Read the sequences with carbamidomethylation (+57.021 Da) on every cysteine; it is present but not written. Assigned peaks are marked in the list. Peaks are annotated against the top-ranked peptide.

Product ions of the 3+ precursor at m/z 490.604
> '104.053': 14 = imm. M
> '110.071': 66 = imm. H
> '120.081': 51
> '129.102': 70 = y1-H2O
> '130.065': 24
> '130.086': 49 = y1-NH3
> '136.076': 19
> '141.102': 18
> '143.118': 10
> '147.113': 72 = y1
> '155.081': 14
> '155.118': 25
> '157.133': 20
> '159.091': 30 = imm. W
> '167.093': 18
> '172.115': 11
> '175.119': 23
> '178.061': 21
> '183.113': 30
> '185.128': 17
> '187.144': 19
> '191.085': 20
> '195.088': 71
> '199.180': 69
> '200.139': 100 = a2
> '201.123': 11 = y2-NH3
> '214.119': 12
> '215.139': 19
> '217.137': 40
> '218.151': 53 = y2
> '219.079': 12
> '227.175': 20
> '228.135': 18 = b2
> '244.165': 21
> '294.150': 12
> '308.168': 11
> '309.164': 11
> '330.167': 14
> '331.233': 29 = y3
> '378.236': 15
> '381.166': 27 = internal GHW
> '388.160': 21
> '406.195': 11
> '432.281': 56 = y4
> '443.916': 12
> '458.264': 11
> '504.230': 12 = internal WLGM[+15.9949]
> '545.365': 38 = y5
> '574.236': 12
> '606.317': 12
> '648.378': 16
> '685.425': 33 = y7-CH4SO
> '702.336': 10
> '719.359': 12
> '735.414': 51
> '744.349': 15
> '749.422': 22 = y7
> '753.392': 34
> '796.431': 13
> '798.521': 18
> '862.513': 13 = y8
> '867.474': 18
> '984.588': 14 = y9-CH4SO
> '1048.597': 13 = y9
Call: NLGHWLGM[+15.9949]ITLAK
Estimated probability: 99%
Could also be: none
Monoisotopic mass: 1468.7861 Da
Share of listed intensity explained: 44%
Backbone bonds with an ion: 9 of 12
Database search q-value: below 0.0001
From protein: CCR4-NOT transcription complex subunit 1 (CNOT1, A5YKK6)
Neutral mass: 1468.790 Da
Residues the ladder does not order: N1-L2, G3-H4, G7-M8

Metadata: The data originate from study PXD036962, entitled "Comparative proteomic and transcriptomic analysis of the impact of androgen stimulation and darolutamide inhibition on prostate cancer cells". Material from Homo sapiens was analysed. Recorded for this sample: strain: VCaP; material: prostate cancer cell line. For digestion, trypsin was used. Instrument: Q Exactive Plus; fragmentation: HCD.